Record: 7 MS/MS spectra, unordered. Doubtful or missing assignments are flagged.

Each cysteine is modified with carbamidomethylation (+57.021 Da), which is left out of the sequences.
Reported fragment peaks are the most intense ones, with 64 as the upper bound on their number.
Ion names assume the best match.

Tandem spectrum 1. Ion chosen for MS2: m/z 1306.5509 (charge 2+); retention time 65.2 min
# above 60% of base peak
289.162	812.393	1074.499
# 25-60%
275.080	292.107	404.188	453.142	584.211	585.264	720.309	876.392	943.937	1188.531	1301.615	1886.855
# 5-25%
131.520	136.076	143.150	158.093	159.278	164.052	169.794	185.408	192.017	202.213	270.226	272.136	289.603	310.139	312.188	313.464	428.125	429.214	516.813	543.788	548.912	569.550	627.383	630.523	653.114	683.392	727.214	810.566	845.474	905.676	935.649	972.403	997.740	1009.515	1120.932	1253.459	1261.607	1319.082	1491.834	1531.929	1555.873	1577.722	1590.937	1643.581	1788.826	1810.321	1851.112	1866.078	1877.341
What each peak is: y(2) +NR (289.162); y(3) +D (404.188); y(6) +GCV (720.309); y(8) +GV (876.392); y(10) +PT (1074.499); y(11) +N (1188.531); y(12) +L (1301.615); y(16) (1788.826); b(3) +YEC (453.142); b(5) +NC (727.214); y(1)-NH3 (158.093); y(2)-NH3 (272.136); internal PPD (310.139); internal PPDFQ (585.264); imm(Y) (136.076)
Call: YECNCPPDFQLNPTGVGCVDNR (0.90)
Precursor mass error: -0.7 ppm
Explained intensity: 40%
Observed mass: 2611.087 Da
Residues whose order the peaks leave open: Y1-C3, N4-C5, P7-Q10, P13-T14, G15-V16, G17-V19, N21-R22

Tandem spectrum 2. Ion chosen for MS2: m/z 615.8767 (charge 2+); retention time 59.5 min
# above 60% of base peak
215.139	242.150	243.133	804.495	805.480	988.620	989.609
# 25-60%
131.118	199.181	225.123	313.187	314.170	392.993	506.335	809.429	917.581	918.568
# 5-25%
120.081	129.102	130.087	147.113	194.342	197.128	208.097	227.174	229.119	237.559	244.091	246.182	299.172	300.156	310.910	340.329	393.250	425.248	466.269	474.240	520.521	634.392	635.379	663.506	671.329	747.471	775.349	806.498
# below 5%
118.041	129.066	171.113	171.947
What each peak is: y(1) +K (147.113); y(2) +V (246.182); y(3) +F (393.250); y(4) +L (506.335); y(5) +Q (634.392); y(6) +L (747.471); y(7) +G (804.495); y(8) +L (917.581); y(9) +A (988.620); b(2) +LQ(+0.98) (243.133); b(3) +A (314.170); y(1)-H2O (129.102); y(1)-NH3 (130.087); b(2)-H2O (225.123); b(5)-H2O (466.269); a(2) (215.139); internal LG (171.113); internal LQ (242.150); internal GLQ (299.172); imm(F) (120.081)
Call: LQ(+0.98)ALGLQLFVK (0.65) / LQALGLQ(+0.98)LFVK (0.30)
Observed mass: 1229.739 Da

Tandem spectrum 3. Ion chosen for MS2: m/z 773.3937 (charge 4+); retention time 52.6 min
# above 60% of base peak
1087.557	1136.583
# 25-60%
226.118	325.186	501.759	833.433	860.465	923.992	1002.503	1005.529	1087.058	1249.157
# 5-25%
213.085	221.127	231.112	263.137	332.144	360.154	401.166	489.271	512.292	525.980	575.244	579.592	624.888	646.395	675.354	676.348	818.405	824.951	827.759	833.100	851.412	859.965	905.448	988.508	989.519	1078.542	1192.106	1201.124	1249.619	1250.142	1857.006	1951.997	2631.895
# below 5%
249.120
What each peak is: y(4) (512.292); y(5) +Y (675.354); y(15)++ (859.965); y(16)++ +Q (923.992); y(17)++ +Y (1005.529); y(18)++ +Y (1087.058); y(19)++ +V (1136.583); y(21)++ +PQ (1249.157); y(21)+++ (833.100); b(2) +FT (249.120); y(18)-NH3++ (1078.542); y(20)-NH3++ (1192.106); b(2)-H2O (231.112); b(3)-H2O (360.154); b(5)-H2O (575.244); a(2) (221.127); internal PQ (226.118); internal VY (263.137); internal PQV (325.186); internal TET (332.144); y(21)+++ iso1 (833.433); y(15)++ iso1 (860.465); y(18)++ iso1 (1087.557)
Call: FTETNPQVYYQASLRPYGVTVYHSLR as its M+1 isotope (0.90)
Explained intensity: 71%
Observed mass: 3089.546 Da (M+1 peak)
Residues whose order the peaks leave open: F1-T2, E3-N5, P6-Q7, A12-V21, H23-R26

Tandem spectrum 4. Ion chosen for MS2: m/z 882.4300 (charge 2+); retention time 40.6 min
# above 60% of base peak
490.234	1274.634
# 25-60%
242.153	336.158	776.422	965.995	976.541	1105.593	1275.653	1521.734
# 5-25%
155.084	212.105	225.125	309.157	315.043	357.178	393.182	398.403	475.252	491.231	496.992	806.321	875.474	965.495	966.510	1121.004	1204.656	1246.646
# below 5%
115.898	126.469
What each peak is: y(4) (475.252); y(7) +TSI (776.422); y(8) +V (875.474); y(9) +T (976.541); y(10) +E (1105.593); y(11) +V (1204.656); y(14) +DDS (1521.734); b(2) +LQ (242.153); b(3) +D (357.178); y(12)-NH3 (1274.634); b(2)-NH3 (225.125)
Call: LQDDSVETVTSIEQAK as its M+1 isotope (0.90)
Explained intensity: 49%
Observed mass: 1762.845 Da (M+1 peak)
Residues whose order the peaks leave open: L1-Q2, D4-S5, T10-I12, E13-K16

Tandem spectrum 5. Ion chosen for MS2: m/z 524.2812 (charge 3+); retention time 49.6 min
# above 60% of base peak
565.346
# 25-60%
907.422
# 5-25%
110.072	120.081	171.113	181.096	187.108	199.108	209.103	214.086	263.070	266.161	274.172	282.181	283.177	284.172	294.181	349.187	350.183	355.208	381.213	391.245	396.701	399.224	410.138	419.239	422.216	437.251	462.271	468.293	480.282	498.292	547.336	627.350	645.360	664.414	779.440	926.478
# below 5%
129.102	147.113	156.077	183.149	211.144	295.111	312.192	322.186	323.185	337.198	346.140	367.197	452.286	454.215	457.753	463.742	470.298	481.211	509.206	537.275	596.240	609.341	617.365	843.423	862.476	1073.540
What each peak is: y(1) +K (147.113); y(2) +H (284.172); y(3) +A (355.208); y(4) +L (468.293); y(5) +P (565.346); y(5)++ (283.177); y(6) +V (664.414); y(7) +D (779.440); y(8) +M(+15.99) (926.478); y(8)++ (463.742); y(9) +F (1073.540); y(9)++ (537.275); b(2) +PT (199.108); b(3) +L (312.192); b(4) +S (399.224); b(5) +V (498.292); b(6) +F (645.360); b(8) +M(+15.99)D (907.422); y(1)-H2O (129.102); y(2)-H2O (266.161); y(3)-H2O (337.198); y(8)-CH4SO (862.476); b(2)-H2O (181.096); b(3)-H2O (294.181); b(4)-H2O (381.213); b(5)-H2O (480.282); b(6)-H2O (627.350); b(8)-CH4SO (843.423); a(2) (171.113); a(5) (470.298); a(6) (617.365); internal PL-CO (183.149); internal SV (187.108); internal AH (209.103); internal PL (211.144); internal M(+15.99)D (263.070); internal PLA (282.181); internal FM(+15.99) (295.111); internal LAH (322.186); internal FM(+15.99)D (410.138); internal PLAH (419.239); internal SVFM(+15.99) (481.211); internal VFM(+15.99)D (509.206); imm(H) (110.072); imm(F) (120.081)
Call: PTLSVFM(+15.99)DVPLAHK (0.99)
Precursor mass error: -0.5 ppm
Explained intensity: 81%
Observed mass: 1569.822 Da
Residues whose order the peaks leave open: P1-T2

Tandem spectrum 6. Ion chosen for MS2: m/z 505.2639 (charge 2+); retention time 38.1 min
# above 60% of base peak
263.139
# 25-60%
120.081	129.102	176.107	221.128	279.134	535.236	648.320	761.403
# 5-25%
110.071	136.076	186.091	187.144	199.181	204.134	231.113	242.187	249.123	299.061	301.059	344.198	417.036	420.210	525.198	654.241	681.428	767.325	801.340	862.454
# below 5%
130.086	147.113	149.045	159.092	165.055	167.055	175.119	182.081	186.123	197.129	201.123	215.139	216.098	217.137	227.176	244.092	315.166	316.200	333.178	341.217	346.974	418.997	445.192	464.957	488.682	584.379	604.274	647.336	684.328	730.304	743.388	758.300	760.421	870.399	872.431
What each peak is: y(1) +K (147.113); y(2) +G (204.134); y(3) +Q(+0.98) (333.178); y(4) +S (420.210); y(5) +D (535.236); y(6) +L (648.320); y(7) +I (761.403); y(8) +T (862.454); b(2) +FT (249.123); y(1)-H2O (129.102); y(1)-NH3 (130.086); y(2)-H2O (186.123); y(3)-H2O (315.166); y(7)-H2O (743.388); b(2)-H2O (231.113); b(3)-H2O (344.198); a(2) (221.128); internal TI-CO (187.144); internal TI-H2O (197.129); internal IL-CO (199.181); internal TI (215.139); internal IL (227.176); internal LDSQ(+0.98) (445.192); imm(F) (120.081)
Call: FTILDSQ(+0.98)GK (0.99)
Precursor mass error: +0.5 ppm
Explained intensity: 54%
Observed mass: 1008.513 Da
Residues whose order the peaks leave open: none

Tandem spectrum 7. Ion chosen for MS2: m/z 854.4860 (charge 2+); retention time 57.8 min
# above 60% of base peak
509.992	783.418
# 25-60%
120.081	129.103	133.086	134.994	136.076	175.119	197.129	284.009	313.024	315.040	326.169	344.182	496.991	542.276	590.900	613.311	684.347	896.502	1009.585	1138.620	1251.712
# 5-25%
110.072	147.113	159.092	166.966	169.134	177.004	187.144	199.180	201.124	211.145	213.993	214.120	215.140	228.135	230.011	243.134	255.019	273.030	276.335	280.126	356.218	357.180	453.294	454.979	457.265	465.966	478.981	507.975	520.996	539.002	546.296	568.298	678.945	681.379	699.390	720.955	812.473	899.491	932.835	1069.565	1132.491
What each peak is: y(1) +R (175.119); y(4) +GYF (542.276); y(5) +A (613.311); y(6) +A (684.347); y(7) +V (783.418); y(8) +L (896.502); y(9) +L (1009.585); y(10) +E (1138.620); y(11) +L (1251.712); b(2) +LT (215.140); b(3) +E (344.182); b(4) +I (457.265); b(6) +LE (699.390); b(7) +L (812.473); b(2)-H2O (197.129); b(3)-H2O (326.169); b(6)-H2O (681.379); a(2) (187.144); internal EI (243.134); internal EIL (356.218); imm(F) (120.081); imm(Y) (136.076)
Call: LTEILELLVAAGYFR (0.99)
Precursor mass error: -1.9 ppm
Explained intensity: 48%
Observed mass: 1706.957 Da
Residues whose order the peaks leave open: L1-T2, G12-F14

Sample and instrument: The sample derives from Homo sapiens. The protease here was trypsin. Dissociation method: HCD.